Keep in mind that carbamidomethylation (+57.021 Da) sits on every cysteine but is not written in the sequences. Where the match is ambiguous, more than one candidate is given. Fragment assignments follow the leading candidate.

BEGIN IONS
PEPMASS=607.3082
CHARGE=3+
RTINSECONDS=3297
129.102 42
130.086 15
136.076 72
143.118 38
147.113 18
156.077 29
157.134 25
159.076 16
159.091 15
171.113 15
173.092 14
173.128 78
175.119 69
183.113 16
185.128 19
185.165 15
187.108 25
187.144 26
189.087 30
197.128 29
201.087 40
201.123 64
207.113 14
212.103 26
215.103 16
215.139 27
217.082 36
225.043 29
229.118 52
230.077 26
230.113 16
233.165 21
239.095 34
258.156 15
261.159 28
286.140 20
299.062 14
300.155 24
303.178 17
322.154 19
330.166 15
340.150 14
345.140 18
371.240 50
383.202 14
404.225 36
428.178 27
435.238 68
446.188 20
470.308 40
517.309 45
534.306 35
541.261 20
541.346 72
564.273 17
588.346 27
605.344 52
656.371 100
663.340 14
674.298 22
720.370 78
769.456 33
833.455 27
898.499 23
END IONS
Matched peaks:
656.37,y6-CH4SO
720.37,y6
541.35,y5-CH4SO
175.12,y1
435.24,y3
605.34,y5
371.24,y3-CH4SO
470.31,y4-CH4SO
217.08,b2
534.31,y4
769.46,y7-CH4SO
189.09,a2
428.18,b4-H2O
833.46,y7
300.16,int. DLA
898.50,y8-CH4SO
674.30,b6
541.26,b5-H2O
286.14,int. DAV
446.19,b4
322.15,y2
345.14,b3
303.18,y5²⁺
258.16,y2-CH4SO
330.17,int. TID
Sequences that fit:
- SEQTIDLAELDAVLM(+15.99)R (99%)
Calculated monoisotopic mass: 1818.9033 Da
Precursor mass error: -0.3 ppm
Intensity explained: 46%
Species: Aliivibrio salmonicida
Observed mass: 1818.903 Da
Residues the ladder does not order: S1-E2, I5-D6, L7-E9

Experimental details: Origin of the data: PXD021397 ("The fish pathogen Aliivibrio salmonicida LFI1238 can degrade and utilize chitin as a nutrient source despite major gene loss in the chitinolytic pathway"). The sample originates from Aliivibrio salmonicida LFI1238. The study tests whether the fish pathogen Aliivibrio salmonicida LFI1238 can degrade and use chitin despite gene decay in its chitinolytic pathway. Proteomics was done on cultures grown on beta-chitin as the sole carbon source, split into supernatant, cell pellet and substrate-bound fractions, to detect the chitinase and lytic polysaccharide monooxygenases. Experimental condition: strain: LFI1238; medium: minimal medium with 1% beta-chitin as sole carbon source; time: mid-exponential phase. The proteins had been digested by trypsin. Fragment spectra were generated by HCD and measured on Q Exactive.